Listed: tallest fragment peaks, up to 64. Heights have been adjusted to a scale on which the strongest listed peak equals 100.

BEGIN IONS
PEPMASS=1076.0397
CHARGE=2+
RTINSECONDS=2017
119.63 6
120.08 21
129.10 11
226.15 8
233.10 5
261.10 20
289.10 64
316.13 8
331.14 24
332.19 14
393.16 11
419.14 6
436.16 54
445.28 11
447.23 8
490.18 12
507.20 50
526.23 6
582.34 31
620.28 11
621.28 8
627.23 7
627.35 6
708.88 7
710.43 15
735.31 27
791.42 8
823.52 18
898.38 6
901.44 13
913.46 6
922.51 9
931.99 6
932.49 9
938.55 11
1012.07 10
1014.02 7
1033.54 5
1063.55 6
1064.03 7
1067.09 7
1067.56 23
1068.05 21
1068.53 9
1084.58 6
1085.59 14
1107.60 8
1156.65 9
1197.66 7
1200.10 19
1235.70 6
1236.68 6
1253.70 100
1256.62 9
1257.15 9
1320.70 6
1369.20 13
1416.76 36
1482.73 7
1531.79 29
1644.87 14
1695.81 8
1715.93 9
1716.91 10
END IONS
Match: NC(+71.04)FALDYPAFDIKHLGQK
Conf.: 75%
Competing matches: none of these [25%]
Fragment matches: [(120.08, "imm. F"), (129.10, "y1-H2O"), (261.10, "a2"), (289.10, "b2"), (332.19, "y3"), (393.16, "int(C(+71.04)FA)"), (419.14, "b3-NH3"), (436.16, "b3"), (445.28, "y4"), (447.23, "int(FALD)"), (490.18, "b4-NH3"), (507.20, "b4"), (582.34, "y5"), (620.28, "b5"), (627.35, "y11(2+)"), (708.88, "y12(2+)"), (710.43, "y6"), (735.31, "b6"), (823.52, "y7"), (898.38, "b7"), (901.44, "b15-H2O(2+)"), (931.99, "y16(2+)"), (932.49, "y16(2+)+i"), (938.55, "y8"), (1156.65, "y10"), (1235.70, "y11-H2O"), (1236.68, "y11-NH3"), (1253.70, "y11"), (1416.76, "y12"), (1531.79, "y13"), (1644.87, "y14")]

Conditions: Sample organism: Akkermansia muciniphila ATCC BAA-835. Enzymatic digestion was performed using trypsin. Instrument: Orbitrap Exploris 480, HCD.